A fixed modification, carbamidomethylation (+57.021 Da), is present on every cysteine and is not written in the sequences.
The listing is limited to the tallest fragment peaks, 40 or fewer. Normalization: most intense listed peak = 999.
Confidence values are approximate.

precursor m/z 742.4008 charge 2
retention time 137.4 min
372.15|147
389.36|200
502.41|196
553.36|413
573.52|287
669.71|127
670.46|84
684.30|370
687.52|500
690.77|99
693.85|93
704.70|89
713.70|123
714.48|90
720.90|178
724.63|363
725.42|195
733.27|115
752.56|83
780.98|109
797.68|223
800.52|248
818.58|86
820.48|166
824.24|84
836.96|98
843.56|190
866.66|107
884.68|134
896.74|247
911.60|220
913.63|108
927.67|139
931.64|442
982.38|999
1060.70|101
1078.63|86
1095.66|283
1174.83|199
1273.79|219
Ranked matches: {"(+26)-LAVNEMLNAIQNK": "highly likely"}
Modifications: an acetaldehyde adduct on the N-terminus; Error: +0.4 ppm; Backbone bonds with an ion: 9 of 12; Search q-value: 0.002; Order not shown by the fragments: L1-A2, Q11-K13
Ion assignments: 389.36 is y3, 502.41 is y4, 573.52 is y5, 687.52 is y6, 800.52 is y7, 931.64 is y8, 1060.70 is y9, 1174.83 is y10, 1273.79 is y11, 553.36 is b5, 684.30 is b6, 797.68 is b7, 911.60 is b8, 982.38 is b9, 1095.66 is b10, 1078.63 is b10-NH3

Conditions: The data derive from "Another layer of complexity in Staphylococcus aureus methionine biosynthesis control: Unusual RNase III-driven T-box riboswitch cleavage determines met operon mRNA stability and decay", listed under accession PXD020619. Sample source (organism): Staphylococcus aureus subsp. aureus str. Newman. The protease used was trypsin. The fragmentation method was CID. Fragment masses are of low resolution, good to about 0.5 m/z.